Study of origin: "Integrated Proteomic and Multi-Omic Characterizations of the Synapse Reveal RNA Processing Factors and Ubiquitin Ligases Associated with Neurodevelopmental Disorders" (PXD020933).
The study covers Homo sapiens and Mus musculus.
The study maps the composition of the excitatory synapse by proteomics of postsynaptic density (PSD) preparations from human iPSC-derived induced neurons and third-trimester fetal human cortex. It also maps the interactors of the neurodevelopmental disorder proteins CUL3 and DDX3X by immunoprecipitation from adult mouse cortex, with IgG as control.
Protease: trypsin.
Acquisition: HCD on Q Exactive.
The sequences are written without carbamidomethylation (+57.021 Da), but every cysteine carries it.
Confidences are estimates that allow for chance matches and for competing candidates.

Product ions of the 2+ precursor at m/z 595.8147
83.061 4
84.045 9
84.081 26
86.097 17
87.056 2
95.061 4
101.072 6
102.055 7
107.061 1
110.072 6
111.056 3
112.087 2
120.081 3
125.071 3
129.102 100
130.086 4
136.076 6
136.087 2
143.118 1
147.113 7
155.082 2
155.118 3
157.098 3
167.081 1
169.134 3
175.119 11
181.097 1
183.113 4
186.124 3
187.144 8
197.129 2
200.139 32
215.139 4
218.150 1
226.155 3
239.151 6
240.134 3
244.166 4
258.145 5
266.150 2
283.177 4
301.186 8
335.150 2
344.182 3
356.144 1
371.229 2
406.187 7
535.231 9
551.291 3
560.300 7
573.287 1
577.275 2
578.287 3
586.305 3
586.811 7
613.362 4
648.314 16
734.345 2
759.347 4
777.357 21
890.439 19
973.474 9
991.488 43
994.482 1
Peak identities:
immonium E-H2O: 84.05
immonium K-NH3: 84.08
immonium L/I: 86.10
immonium E: 102.06
immonium R-NH3: 112.09
y1: 175.12
b2-NH3: 183.11
int(TL-CO): 187.14
int(TL-H2O): 197.13
b2: 200.14
int(TL): 215.14
b3-H2O: 283.18
b3: 301.19
y2: 335.15
int(TLE): 344.18
y3: 406.19
y4: 535.23
y9-H2O(2+): 551.29
y9(2+): 560.30
precursor-H2O(2+): 586.81
y5: 648.31
y6-H2O: 759.35
y6: 777.36
y7: 890.44
y8-H2O: 973.47
y8: 991.49
Putative peptide: AKTLEIEACR
Confidence in the match: very high
Formula: C49H87N15O17S
Calculated monoisotopic mass: 1189.6125 Da
Mass error: +2.0 ppm
Matched intensity: 57%
Bond coverage: 9 of 9
Order not shown by the fragments: none